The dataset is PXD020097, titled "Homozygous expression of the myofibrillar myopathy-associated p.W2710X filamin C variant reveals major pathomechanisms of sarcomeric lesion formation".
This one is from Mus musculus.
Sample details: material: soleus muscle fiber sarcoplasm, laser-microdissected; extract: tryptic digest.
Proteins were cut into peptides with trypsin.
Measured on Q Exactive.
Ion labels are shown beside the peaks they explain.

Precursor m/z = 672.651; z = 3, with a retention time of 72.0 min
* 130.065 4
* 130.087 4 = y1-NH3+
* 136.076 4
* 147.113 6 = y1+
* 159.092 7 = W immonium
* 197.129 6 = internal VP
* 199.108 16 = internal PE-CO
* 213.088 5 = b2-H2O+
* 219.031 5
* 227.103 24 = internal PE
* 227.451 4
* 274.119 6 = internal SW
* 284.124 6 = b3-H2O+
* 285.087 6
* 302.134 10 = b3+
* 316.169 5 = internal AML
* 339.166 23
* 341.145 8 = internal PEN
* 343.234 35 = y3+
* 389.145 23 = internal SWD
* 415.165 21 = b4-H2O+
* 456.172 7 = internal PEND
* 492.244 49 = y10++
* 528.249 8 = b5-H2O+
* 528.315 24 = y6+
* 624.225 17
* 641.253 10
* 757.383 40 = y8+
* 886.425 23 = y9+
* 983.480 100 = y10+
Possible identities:
1. ETAMLSWDVPENDGGAPVK (90%)
Monoisotopic mass: 2014.9306 Da
Matched intensity: 85%
Bond coverage: 7 of 18
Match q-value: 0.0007
Organism: Mus musculus
Neutral mass: 2014.931 Da
Residues whose order the peaks leave open: E1-A3, M4-V9, N12-D13, G14-A16, P17-V18